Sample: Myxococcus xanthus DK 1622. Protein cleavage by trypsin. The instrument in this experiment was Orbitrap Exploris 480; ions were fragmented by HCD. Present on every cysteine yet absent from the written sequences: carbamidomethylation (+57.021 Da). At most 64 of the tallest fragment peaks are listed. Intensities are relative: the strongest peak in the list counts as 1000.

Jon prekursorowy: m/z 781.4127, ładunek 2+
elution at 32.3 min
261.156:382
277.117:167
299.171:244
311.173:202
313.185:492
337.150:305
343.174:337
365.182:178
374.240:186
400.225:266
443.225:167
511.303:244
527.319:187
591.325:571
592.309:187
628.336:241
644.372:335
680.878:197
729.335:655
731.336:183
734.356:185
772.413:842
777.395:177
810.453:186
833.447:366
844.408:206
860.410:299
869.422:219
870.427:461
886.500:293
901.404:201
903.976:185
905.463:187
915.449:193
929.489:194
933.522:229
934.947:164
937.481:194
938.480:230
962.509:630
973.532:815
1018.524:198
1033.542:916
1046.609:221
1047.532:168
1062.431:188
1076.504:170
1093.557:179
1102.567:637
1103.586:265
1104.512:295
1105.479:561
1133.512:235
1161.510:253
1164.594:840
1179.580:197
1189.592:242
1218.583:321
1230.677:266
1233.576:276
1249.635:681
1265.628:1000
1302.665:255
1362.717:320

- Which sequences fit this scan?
  QALFESIELDQIR - confident

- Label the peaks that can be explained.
  313.185 b3 | 443.225 b4-NH3 | 644.372 y5 | 772.413 prec-H2O++ | 886.500 y7 | 973.532 y8 | 1102.567 y9 | 1249.635 y10 | 1362.717 y11